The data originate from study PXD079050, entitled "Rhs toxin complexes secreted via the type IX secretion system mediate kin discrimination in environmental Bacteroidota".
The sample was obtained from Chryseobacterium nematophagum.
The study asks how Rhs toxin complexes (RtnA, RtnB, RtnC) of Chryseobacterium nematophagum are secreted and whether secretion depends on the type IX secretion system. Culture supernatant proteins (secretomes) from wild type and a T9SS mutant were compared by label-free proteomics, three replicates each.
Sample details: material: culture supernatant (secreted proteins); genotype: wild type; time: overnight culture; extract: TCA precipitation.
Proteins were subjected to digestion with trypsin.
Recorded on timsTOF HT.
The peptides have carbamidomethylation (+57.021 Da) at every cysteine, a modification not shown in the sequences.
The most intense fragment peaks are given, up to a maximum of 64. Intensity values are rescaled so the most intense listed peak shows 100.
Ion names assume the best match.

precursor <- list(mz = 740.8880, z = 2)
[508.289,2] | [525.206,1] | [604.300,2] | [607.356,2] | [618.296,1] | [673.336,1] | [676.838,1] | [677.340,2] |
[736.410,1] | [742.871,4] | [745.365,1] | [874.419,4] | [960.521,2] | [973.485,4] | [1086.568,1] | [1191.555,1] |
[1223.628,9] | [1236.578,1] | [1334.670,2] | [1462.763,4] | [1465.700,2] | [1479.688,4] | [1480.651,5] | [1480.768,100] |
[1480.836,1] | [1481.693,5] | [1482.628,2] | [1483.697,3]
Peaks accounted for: 508.289 [b4+] | 607.356 [b5+] | 618.296 [b11++] | 676.838 [y12++] | 677.340 [y12++ M+1] | 745.365 [y7+] | 874.419 [y8+] | 973.485 [y9+] | 1086.568 [y10+] | 1223.628 [y11+] | 1334.670 [b12+] | 1480.768 [parent+]
Possible identities:
  KEHLVEATN(-nh3)TEVK (favoured)
Precursor neutral mass: 1479.761 Da